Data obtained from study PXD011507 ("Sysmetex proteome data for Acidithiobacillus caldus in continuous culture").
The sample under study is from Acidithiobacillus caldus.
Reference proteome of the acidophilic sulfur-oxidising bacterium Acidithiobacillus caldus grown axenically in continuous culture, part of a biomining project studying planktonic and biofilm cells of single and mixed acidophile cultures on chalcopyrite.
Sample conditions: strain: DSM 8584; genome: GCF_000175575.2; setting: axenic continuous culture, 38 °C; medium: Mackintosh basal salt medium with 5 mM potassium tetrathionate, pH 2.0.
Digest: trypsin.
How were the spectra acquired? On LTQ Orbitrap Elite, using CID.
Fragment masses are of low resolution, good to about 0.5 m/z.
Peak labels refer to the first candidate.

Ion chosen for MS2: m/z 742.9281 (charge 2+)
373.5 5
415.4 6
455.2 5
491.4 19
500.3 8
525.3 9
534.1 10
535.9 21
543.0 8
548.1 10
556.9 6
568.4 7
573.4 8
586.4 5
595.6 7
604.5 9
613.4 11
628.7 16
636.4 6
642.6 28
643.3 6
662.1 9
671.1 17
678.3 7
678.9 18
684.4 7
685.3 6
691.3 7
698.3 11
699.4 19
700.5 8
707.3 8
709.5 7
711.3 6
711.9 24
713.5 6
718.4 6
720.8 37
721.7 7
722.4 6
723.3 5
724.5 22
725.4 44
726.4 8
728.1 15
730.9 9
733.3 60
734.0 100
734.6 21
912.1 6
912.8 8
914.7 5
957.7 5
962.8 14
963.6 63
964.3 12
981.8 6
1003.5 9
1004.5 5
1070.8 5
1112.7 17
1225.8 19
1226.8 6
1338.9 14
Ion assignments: parent-H2O++ 734.0, y10++ 535.9, a7+ 699.4, b12+ 1225.8, b11+ 1112.7, b13+ 1338.9, b12++ 613.4, y5+ 573.4, b7-H2O+ 709.5, b4+ 415.4, b10-H2O+ 981.8, b12+ M+1 1226.8, y10+ 1070.8, y3+ 373.5, y9+ 914.7
Peptide call: EGIDRGVANSILIK 0.99
Modifications: none
Calculated mass: 1483.8358 Da
Mass error: +3.9 ppm
Bond coverage: 6 of 13
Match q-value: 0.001
From protein: Enolase (eno, A0A1E7YMS9)
Location: 323-336
Precursor neutral mass: 1483.842 Da
Order taken from the database: E1-D4, G6-N9, S10-I11